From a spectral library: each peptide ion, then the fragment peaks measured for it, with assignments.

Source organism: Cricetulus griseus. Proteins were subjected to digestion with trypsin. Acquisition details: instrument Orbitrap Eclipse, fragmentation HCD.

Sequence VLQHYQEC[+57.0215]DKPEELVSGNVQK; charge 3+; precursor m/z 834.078
    185.1650[27.5] [a2]
    213.1600[16.4] [b2]
    226.1189[11.1]
    227.1030[12.0] [internal PE]
    244.1295[10.7] [internal DK]
    249.0986[7.3]
    257.1612[14.7] [y2-H2O]
    258.1453[26.5] [y2-NH3]
    275.1718[22.9] [y2]
    341.2190[13.7] [b3]
    356.1461[17.0] [internal PEE]
    358.1729[6.7] [internal VSGN]
    374.2407[9.2] [y3]
    404.1606[6.7] [internal C[+57.0215]DK]
    450.2830[15.5] [a4]
    469.2301[11.3] [internal PEEL]
    478.2780[23.3] [b4]
    545.3054[17.4] [y5]
    568.2983[7.6] [internal PEELV]
    600.3179[36.1] [y11++]
    613.3464[9.3] [a5]
    632.3375[55.6] [y6]
    641.3417[24.6] [b5]
    664.3654[17.3] [y12++]
    720.6736[26.0] [y18+++]
    731.4056[38.2] [y7]
    757.3559[21.3]
    757.6879[43.3]
    763.3594[13.5] [y19+++]
    764.3521[7.3] [b12++]
    769.3998[21.3] [b6]
    801.0540[15.2] [y20+++]
    828.0739[11.8] [precursor-H2O+++]
    828.4055[32.3] [precursor-NH3+++]
    828.8719[12.6] [b13++]
    832.4268[8.9]
    844.4895[24.9] [y8]
    866.4147[9.4] [y15++]
    871.4156[7.7]
    885.4125[20.7] [b14++]
    898.4429[27.1] [b7]
    905.9562[10.0]
    921.4451[8.9] [y16-H2O++]
    921.9366[15.1] [y16-NH3++]
    930.4438[17.8] [y16++]
    934.9485[21.4] [b15++]
    961.3760[8.3]
    973.5320[24.4] [y9]
    978.9645[6.9]
    1007.4725[10.9]
    1011.9761[50.8] [y17++]
    1058.4728[17.7] [b8]
    1063.9948[25.8] [b18++]
    1080.5059[54.5] [y18++]
    1102.5742[13.7] [y10]
    1113.5288[15.3] [b19++]
    1136.0243[14.9] [y19-NH3++]
    1144.5343[11.3] [y19++]
    1173.5004[53.3] [b9]
    1177.5570[7.7] [b20++]
    1178.0570[13.5] [b20++ iso1]
    1182.6058[7.1] [y11-NH3]
    1199.6274[100.0] [y11]
    1301.5945[29.2] [b10]
Probability correct: 0.99

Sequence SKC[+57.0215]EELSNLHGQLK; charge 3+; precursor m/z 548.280
    147.1129[14.5] [y1]
    171.1130[4.5]
    198.1240[9.4] [b2-H2O]
    199.1079[4.7] [b2-NH3]
    216.1346[39.0] [b2]
    240.0983[6.2]
    260.1973[9.3] [y2]
    262.0862[9.8] [internal C[+57.0215]E-CO]
    290.0811[18.4] [internal C[+57.0215]E]
    291.6721[18.2] [y5++]
    348.2146[6.7] [y6++]
    376.1660[11.9] [b3]
    405.2361[5.0] [y7++]
    419.1241[25.6] [internal C[+57.0215]EE]
    436.2312[4.7] [internal LHGQ]
    444.2574[4.0]
    445.2778[39.1] [y4]
    448.7519[10.6] [y8++]
    454.7521[7.5]
    505.2091[4.3] [b4]
    505.2943[11.3] [y9++]
    513.5935[5.1]
    519.2698[17.2] [y13+++]
    529.3102[4.2]
    532.2088[6.8] [internal C[+57.0215]EEL]
    536.6022[4.4]
    538.7617[9.0]
    542.2770[11.5] [precursor-H2O+++]
    542.6080[28.9] [precursor-NH3+++]
    560.8105[5.9] [y10-H2O++]
    563.7949[5.8]
    569.8159[9.9] [y10++]
    582.3375[48.9] [y5]
    599.7809[4.9] [b10++]
    625.3321[11.5] [y11-H2O++]
    634.2512[10.7] [b5]
    634.3373[18.0] [y11++]
    636.8054[4.3]
    642.3947[4.4]
    656.8337[5.8]
    657.3350[8.0]
    692.3233[16.2] [b12++]
    692.8519[11.2]
    695.4216[13.4] [y6]
    696.8364[4.7]
    697.3340[4.7]
    705.3472[12.0] [y12-H2O++]
    705.8424[24.5] [y12-NH3++]
    714.3525[100.0] [y12++]
    747.3380[9.2] [b6]
    748.8633[8.0] [b13++]
    750.3901[3.8]
    765.3314[5.9]
    771.4370[4.2]
    809.4644[15.3] [y7]
    834.3688[4.1] [b7]
    838.4064[4.8]
    896.4966[35.1] [y8]
    948.4122[11.4] [b8]
    983.4280[4.5]
    1009.5811[15.0] [y9]
    1061.4961[6.8] [b9]
    1138.6224[13.7] [y10]
    1168.5074[4.7]
Probability correct: 0.99

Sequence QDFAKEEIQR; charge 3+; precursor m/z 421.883
    120.0809[42.9] [Imm-F]
    129.1024[100.0]
    130.0864[15.7]
    136.0759[17.0]
    141.0660[5.5]
    147.1129[25.4]
    148.3914[5.6]
    155.0818[7.0]
    157.1337[7.2]
    159.0766[5.5]
    171.1130[5.4]
    173.1286[5.1]
    175.1191[25.0] [y1]
    181.0611[7.8]
    185.1651[8.0]
    187.0715[6.9]
    195.1131[6.0]
    197.1288[6.5]
    198.0876[4.9]
    200.1396[9.0]
    201.1236[6.6]
    213.0872[5.9]
    216.1346[9.6]
    226.0825[8.0] [b2-H2O]
    234.1451[57.5]
    240.1346[6.2]
    244.1659[13.0]
    252.1093[5.7]
    272.1722[6.8]
    286.1516[8.3] [y2-NH3]
    303.1780[21.7] [y2]
    309.1310[16.6]
    341.2189[14.8]
    342.1300[10.4]
    349.1723[28.0]
    373.1512[7.2] [b3-H2O]
    374.1355[5.3] [b3-NH3]
    388.2200[10.1]
    401.7253[12.2] [y6++]
    415.8798[21.8] [precursor-H2O+++]
    416.2621[19.7] [y3]
    437.2438[15.7] [y7++]
    444.1888[9.9] [b4-H2O]
    462.2016[4.9] [b4]
    480.2127[43.6]
    487.2880[5.8]
    510.7780[9.3] [y8++]
    523.2514[26.5]
    544.3098[44.7]
    545.3056[24.0] [y4]
    593.2971[11.1]
    623.8062[5.1]
    624.3035[8.7]
    630.3087[7.2]
    633.3116[6.3]
    634.2841[11.5]
    652.2940[27.1]
    656.3368[6.6] [y5-H2O]
    657.3933[21.3]
    659.3723[4.8]
    674.3468[36.3] [y5]
    765.3782[6.0]
    772.4201[8.1]
    802.4409[8.1] [y6]
Probability correct: 0.99

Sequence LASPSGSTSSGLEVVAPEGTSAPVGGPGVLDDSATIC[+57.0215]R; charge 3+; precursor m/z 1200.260
    169.1335[7.9]
    175.1190[6.5] [y1]
    227.1028[9.9] [internal PE]
    246.1562[13.1]
    254.1502[7.5] [b3-H2O]
    284.1245[11.7] [internal PEG]
    311.1718[6.2] [internal PVGG]
    335.1501[19.4] [y2]
    367.1619[13.1]
    368.1934[5.8]
    385.1725[14.4] [internal PEGT]
    448.2343[6.5] [y3]
    454.1939[6.2]
    458.2359[5.2]
    507.2206[9.6]
    525.2315[18.4]
    543.2424[8.3] [internal PEGTSA]
    545.2689[6.4]
    549.2830[9.2] [y4]
    564.3157[6.0]
    596.2687[7.1]
    614.2867[8.1]
    620.3192[5.1] [y5]
    652.3206[13.2] [y12++]
    707.3517[29.0] [y6]
    709.3453[7.0] [y14++]
    739.3543[10.5]
    807.4024[42.3] [y16++]
    822.3788[21.9] [y7]
    842.9203[9.5] [y17++]
    903.4067[8.8]
    937.4063[23.1] [y8]
    945.4014[5.2]
    990.4412[5.2]
    1002.4758[10.3]
    1045.5187[6.7] [b12]
    1050.4904[47.9] [y9]
    1069.5150[5.3] [y22-H2O++]
    1078.5197[29.3] [y22++]
    1101.5444[8.3]
    1114.0381[13.1] [y23++]
    1149.5604[6.7] [y10]
    1156.5504[5.0] [b13-H2O]
    1172.5807[6.7]
    1174.5614[15.1] [b13]
    1206.5782[5.8] [y11]
    1255.6199[6.2] [b14-H2O]
    1259.6129[6.5]
    1273.6293[15.5] [b14]
    1296.6318[6.4]
    1303.6322[30.2] [y12]
    1354.6854[6.2] [b15-H2O]
    1360.6542[19.3] [y13]
    1372.6968[15.2] [b15]
    1417.6754[47.8] [y14]
    1425.7230[8.7] [b16-H2O]
    1443.7345[21.8] [b16]
    1454.7327[6.0]
    1455.7319[6.2]
    1493.1875[6.4]
    1516.7429[5.4] [y15]
    1613.7961[100.0] [y16]
    1684.8326[8.5] [y17]
    1771.8674[5.5] [y18]
Probability correct: 0.99

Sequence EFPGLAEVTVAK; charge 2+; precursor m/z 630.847
    120.0810[3.0] [Imm-F]
    129.1025[1.7] [y1-H2O]
    147.1130[2.7] [y1]
    155.0818[8.9] [internal PG]
    175.1193[1.8]
    218.1503[4.1] [y2]
    231.1133[7.6]
    240.1712[3.2]
    249.1239[23.4] [a2]
    259.1083[3.1] [b2-H2O]
    268.1662[6.8] [internal PGL]
    277.1189[5.1] [b2]
    311.2086[1.3]
    317.2190[1.9] [y3]
    339.2034[3.7] [internal PGLA]
    356.1613[1.5] [b3-H2O]
    413.1829[3.5] [b4-H2O]
    418.2669[3.8] [y4]
    468.2461[3.4] [internal PGLAE]
    482.2618[1.2]
    483.7856[1.5] [y10-H2O++]
    492.7909[100.0] [y10++]
    498.2717[1.3]
    517.3355[4.3] [y5]
    566.3251[2.2] [y11++]
    567.3151[2.7] [internal PGLAEV]
    646.3781[9.3] [y6]
    650.3518[2.3]
    668.3624[2.1]
    717.4150[21.3] [y7]
    749.4200[2.5]
    767.4304[2.0]
    820.4570[1.1]
    830.4991[8.0] [y8]
    838.4673[1.8]
    887.5203[19.0] [y9]
    984.5731[25.9] [y10]
Probability correct: 0.99